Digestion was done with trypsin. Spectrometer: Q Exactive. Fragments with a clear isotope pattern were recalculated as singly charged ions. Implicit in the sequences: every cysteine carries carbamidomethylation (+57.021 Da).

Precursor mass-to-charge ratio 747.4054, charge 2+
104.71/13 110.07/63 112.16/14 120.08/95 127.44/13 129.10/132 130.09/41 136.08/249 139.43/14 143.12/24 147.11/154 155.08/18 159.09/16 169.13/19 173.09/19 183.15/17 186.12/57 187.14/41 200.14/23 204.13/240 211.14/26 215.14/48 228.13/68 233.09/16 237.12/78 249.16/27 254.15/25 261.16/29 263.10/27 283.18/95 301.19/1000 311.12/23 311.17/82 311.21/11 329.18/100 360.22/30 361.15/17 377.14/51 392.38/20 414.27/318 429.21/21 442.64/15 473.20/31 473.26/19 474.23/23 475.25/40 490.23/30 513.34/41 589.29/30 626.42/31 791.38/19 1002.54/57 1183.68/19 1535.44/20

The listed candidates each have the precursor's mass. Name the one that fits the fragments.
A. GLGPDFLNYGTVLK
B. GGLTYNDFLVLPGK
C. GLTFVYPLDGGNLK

Answer: B
Series b and y, matched ions: 2 for A, 9 for B and 1 for C.

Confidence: near certain, 99%
Interpreted peaks: 120.08 -> immonium F | 129.10 -> y1-H2O | 130.09 -> y1-NH3 | 136.08 -> immonium Y | 147.11 -> y1 | 155.08 -> int PG | 183.15 -> int LP-CO | 186.12 -> y2-H2O | 187.14 -> int LT-CO | 200.14 -> a3 | 204.13 -> y2 | 211.14 -> int LP | 215.14 -> int LT | 228.13 -> b3 | 261.16 -> int FL | 263.10 -> int DF | 283.18 -> y3-H2O | 301.19 -> y3 | 311.17 -> b4-H2O | 329.18 -> b4 | 360.22 -> int FLV | 377.14 -> int NDF | 414.27 -> y4 | 474.23 -> b5-H2O | 490.23 -> int NDFL | 513.34 -> y5 | 626.42 -> y6 | 1002.54 -> y9